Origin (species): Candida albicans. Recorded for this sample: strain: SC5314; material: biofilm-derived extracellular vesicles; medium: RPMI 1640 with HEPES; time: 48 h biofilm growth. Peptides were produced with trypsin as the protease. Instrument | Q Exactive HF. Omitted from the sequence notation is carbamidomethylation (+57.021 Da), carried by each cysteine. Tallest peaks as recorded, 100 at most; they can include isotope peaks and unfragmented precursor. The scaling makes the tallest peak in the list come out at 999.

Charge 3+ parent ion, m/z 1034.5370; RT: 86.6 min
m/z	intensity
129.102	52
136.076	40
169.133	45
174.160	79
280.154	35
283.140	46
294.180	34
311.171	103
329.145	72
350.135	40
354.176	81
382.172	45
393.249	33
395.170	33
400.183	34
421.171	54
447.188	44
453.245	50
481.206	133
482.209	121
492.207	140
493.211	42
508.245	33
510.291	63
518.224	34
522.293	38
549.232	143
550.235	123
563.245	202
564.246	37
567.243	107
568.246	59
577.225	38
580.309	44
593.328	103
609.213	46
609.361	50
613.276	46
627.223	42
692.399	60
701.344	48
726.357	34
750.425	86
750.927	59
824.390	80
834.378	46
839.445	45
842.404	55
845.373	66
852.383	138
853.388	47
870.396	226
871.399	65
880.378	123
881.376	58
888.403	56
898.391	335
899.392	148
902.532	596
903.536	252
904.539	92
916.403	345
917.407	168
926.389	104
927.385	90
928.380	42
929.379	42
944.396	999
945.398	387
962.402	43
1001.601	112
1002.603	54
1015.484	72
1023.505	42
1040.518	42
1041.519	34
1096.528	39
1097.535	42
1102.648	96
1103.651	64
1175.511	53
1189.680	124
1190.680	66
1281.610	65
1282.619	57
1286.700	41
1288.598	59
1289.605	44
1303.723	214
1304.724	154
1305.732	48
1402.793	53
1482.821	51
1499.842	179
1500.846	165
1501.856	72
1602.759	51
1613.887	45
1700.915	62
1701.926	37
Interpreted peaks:
ion	m/z
y2+ +FK	294.180
y3+ +V	393.249
y4+ +E	522.293
y5+ +A	593.328
y6+ +V	692.399
y8+ +PI	902.532
y9+ +V	1001.601
y10+ +T	1102.648
y11+ +S	1189.680
y12+ +N	1303.723
y13+ +V	1402.793
y14+ +P	1499.842
y14++	750.425
y15+ +N	1613.887
y16+ +S	1700.915
b4+	329.145
b5+ +Y	492.207
b6+ +A	563.245
b9+ +PNA	845.373
b11+ +AV	1015.484
b12+ +C	1175.511
b13+ +I	1288.598
b16+ +ISN	1602.759
y1-H2O+	129.102
y12-NH3+	1286.700
y14-NH3+	1482.821
internal APN	283.140
internal NPV	311.171
internal ADY	350.135
internal APNA	354.176
internal AADY	421.171
internal DYAP	447.188
internal PNAAV	453.245
internal PIVAE	510.291
internal PIVAEV	609.361
internal PNAAVC	613.276
imm(Y)	136.076
b5+ isotope	493.211
b6+ isotope	564.246
y14++ isotope	750.927
y8+ isotope	903.536
y8+ 2nd isotope	904.539
y9+ isotope	1002.603
y10+ isotope	1103.651
y11+ isotope	1190.680
b13+ isotope	1289.605
y12+ isotope	1304.724
y12+ 2nd isotope	1305.732
y14+ isotope	1500.846
y14+ 2nd isotope	1501.856
y16+ isotope	1701.926
First choice: AAADYAPNAAVCIISNPVNSTVPIVAEVFK
Estimated confidence: firm
Error: -0.4 ppm | Intensity explained: 46% | Cleavages seen: 21 of 29 | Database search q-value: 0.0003 | Protein match: Malate dehydrogenase (MDH1-1, Q5AMP4) | Protein positions: 119-148 | Organism: Candida albicans